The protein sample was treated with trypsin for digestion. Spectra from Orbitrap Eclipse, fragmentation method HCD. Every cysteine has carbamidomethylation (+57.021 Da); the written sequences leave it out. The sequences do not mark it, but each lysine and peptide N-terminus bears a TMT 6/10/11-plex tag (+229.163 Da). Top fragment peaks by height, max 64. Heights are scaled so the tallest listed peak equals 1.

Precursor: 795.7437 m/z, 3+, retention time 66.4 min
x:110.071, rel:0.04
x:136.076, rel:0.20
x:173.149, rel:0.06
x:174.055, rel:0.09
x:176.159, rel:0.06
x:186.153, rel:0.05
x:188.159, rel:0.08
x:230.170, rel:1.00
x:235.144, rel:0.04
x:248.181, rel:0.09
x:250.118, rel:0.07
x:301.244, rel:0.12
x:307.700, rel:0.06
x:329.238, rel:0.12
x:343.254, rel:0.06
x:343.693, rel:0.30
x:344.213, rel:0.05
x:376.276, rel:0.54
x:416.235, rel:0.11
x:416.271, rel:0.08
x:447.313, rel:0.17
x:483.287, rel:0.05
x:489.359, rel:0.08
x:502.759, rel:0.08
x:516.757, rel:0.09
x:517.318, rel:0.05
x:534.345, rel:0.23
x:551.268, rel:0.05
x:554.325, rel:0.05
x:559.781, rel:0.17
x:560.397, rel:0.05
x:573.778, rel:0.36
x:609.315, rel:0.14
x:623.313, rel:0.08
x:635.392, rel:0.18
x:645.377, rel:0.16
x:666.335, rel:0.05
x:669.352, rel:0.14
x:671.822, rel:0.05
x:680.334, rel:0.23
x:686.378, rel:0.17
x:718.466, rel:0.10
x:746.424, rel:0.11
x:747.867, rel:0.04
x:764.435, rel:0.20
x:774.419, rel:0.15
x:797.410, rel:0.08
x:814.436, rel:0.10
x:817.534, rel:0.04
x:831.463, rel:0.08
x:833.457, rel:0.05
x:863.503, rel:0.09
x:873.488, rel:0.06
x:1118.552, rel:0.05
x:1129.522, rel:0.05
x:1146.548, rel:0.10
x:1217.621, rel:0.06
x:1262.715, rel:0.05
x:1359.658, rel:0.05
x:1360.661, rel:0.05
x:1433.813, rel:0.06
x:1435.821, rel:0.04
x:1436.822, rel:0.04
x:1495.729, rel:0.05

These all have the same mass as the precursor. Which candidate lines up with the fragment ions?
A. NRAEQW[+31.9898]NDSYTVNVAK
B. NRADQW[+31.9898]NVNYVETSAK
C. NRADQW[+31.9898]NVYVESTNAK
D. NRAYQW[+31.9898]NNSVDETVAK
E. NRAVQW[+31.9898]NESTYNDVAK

Candidate B. Matched b and y fragment ions: 3 for A, 16 for B, 10 for C, 4 for D and 3 for E.

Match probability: 0.90
Assigned peaks:
136.08  imm. Y
230.17  whole tag
343.69  b4 2+
344.21  b1
376.28  y1
447.31  y2
483.29  b2-NH3
516.76  b6 2+
517.32  y3-NH3
534.35  y3
554.33  b3-NH3
573.78  b7 2+
623.31  b8 2+
635.39  y4
669.35  b4-NH3
671.82  b9-NH3 2+
680.33  b9 2+
686.38  b4
746.42  y5-H2O
764.44  y5
797.41  b5-NH3
814.44  b5
863.50  y6
1118.55  a7
1129.52  b7-NH3
1146.55  b7
1359.66  b9
1360.66  b9 isotope